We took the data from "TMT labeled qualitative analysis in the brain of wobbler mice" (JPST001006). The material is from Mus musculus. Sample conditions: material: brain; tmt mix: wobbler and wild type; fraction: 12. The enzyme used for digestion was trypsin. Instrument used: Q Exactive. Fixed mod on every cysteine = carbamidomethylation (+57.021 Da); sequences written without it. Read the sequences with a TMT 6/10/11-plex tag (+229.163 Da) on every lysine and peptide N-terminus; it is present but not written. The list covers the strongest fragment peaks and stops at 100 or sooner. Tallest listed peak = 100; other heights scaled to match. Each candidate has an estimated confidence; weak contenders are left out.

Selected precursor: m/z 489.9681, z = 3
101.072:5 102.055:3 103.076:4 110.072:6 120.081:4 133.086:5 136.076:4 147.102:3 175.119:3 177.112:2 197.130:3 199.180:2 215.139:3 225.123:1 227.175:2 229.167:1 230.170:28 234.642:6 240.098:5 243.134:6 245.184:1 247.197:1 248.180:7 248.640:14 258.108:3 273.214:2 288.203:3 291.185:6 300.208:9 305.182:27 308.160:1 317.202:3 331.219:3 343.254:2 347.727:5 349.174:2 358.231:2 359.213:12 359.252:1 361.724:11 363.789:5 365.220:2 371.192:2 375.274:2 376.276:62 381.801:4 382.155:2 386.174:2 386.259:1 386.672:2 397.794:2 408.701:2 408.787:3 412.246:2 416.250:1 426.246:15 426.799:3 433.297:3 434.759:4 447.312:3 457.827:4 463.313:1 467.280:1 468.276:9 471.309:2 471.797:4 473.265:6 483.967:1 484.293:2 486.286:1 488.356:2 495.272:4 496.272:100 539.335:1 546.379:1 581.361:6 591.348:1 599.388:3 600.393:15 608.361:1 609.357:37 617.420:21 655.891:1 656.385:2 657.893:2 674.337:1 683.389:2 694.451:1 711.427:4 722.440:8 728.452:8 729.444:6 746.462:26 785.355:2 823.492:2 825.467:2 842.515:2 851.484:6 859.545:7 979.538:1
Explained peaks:
  101.072 immonium Q
  102.055 immonium E
  110.072 immonium H
  199.180 internal-IL-CO
  215.139 internal-LE-CO
  225.123 internal-LE-H2O
  227.175 internal-IL
  230.170 intact tag
  240.098 internal-EQ-H2O
  243.134 internal-LE
  245.184 y2++
  248.640 b2++
  258.108 internal-EQ
  305.182 b3++
  331.219 a1+
  359.213 b1+
  359.252 y1-NH3+
  361.724 b4++
  365.220 y4-NH3++
  371.192 internal-LEQ
  376.276 y1+
  426.246 b5++
  468.276 a2+
  483.967 parent-H2O+++
  484.293 parent-NH3+++
  496.272 b2+
  581.361 a3+
  591.348 b3-H2O+
  600.393 y3-NH3+
  609.357 b3+
  617.420 y3+
  722.440 b4+
  728.452 y4-H2O+
  746.462 y4+
  823.492 a5+
  842.515 y5-NH3+
  851.484 b5+
  859.545 y5+
  979.538 b6+
Peptide call: EHILEQLK (prob. 99%)
Modifications: only the fixed ones | Backbone bonds with an ion: 7 of 7 | Protein match: Intermembrane lipid transfer protein VPS13C (Vps13c, Q8BX70) | Precursor neutral mass: 1466.882 Da